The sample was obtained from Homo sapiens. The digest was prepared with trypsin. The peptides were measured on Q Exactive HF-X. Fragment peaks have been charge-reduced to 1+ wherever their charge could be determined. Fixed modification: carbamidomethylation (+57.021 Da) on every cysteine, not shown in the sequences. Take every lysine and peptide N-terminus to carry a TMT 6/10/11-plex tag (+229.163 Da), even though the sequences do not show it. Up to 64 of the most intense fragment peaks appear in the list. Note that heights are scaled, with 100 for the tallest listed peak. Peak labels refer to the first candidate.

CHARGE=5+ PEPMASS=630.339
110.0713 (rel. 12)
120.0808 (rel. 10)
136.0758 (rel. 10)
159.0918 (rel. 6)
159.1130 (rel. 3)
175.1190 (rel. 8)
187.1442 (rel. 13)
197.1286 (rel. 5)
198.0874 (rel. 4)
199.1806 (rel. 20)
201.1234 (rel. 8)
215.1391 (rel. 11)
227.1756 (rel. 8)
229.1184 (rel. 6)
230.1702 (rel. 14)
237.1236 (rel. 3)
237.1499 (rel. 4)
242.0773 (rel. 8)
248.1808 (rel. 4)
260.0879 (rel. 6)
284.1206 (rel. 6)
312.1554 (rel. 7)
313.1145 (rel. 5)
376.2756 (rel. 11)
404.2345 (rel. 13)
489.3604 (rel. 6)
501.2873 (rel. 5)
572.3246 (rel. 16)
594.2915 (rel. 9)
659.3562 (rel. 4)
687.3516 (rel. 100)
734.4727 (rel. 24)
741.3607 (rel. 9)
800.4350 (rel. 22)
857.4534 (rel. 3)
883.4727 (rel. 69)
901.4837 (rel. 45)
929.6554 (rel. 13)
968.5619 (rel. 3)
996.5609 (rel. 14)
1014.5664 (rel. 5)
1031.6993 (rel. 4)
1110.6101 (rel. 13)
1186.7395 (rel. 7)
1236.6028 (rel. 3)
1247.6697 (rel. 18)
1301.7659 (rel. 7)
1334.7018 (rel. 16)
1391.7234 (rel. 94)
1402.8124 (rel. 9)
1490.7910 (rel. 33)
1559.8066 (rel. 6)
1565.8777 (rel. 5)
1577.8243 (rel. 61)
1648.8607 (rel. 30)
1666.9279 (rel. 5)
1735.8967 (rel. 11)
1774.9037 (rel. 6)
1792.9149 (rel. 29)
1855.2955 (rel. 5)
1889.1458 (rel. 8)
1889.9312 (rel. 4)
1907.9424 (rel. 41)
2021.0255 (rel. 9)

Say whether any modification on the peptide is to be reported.
Nope.

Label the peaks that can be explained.
Imm-H 110.0713
Imm-F 120.0808
y1 175.1190
int IT-CO 187.1442
int IT-H2O 197.1286
int IL-CO 199.1806
int DI-CO 201.1234
int IT 215.1391
int IL 227.1756
int DI 229.1184
whole tag 230.1702
int DGS-H2O 242.0773
int DGS 260.0879
b2 404.2345
b3 501.2873
b4 572.3246
a5 659.3562
b5 687.3516
y4 734.4727
b6 800.4350
b7-H2O 883.4727
b7 901.4837
y6 996.5609
b8 1014.5664
y7 1110.6101
y8 1247.6697
y9 1334.7018
y10 1391.7234
y11 1490.7910
y12-H2O 1559.8066
y12 1577.8243
y13 1648.8607
y14 1735.8967
y15-H2O 1774.9037
y15 1792.9149
y16-H2O 1889.9312
y16 1907.9424
y17 2021.0255

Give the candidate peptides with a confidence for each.
SSPADITILLDGSASVGSHNFDTTKR (confidence 0.99)

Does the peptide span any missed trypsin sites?
Yes; the enzyme missed 1, after K25.